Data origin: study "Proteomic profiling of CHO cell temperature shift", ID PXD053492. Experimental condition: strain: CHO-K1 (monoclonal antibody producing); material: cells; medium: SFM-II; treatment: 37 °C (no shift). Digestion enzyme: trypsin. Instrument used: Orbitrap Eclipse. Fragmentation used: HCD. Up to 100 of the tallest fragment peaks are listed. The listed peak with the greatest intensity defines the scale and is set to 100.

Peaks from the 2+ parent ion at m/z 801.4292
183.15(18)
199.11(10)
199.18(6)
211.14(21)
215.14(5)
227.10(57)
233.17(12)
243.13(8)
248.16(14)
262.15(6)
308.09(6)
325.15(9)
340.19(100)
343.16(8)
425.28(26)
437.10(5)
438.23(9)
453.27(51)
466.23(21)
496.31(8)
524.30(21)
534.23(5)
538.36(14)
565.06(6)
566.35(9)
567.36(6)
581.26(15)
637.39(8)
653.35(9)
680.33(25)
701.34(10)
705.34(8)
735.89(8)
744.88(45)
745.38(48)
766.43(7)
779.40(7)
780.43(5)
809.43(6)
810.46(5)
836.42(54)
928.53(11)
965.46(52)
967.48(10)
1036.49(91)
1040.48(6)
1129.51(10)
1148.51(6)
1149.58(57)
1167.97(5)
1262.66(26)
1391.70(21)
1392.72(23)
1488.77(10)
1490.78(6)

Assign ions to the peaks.
248.16 is y_2 +TK, 466.23 is y_4 +SM, 581.26 is y_5 +D, 680.33 is y_6 +V, 779.40 is y_7 +V, 836.42 is y_8 +G, 965.46 is y_9 +E, 1036.49 is y_10 +A, 1149.58 is y_11 +L, 1262.66 is y_12 +L, 1391.70 is y_13 +E, 1488.77 is y_14 +P, 744.88 is y_14^2, 211.14 is b_2 +IP, 340.19 is b_3 +E, 453.27 is b_4 +L, 566.35 is b_5 +L, 637.39 is b_6 +A, 766.43 is b_7 +E, 183.15 is a_2, 425.28 is a_4, 538.36 is a_5, 199.11 is int PE-28, 215.14 is int EL-28, 227.10 is int PE, 243.13 is int EL, 653.35 is int PELLAE, 745.38 is y_14^2 isotope

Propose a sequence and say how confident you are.
IPELLAEGVVDSMTK [0.90]

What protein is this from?
Leukocyte elastase inhibitor (Serpinb1, G3GWX6), residues 144 to 158.

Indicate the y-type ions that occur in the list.
y2, y4, y5, y6, y7, y8, y9, y10, y11, y12, y13 and y14.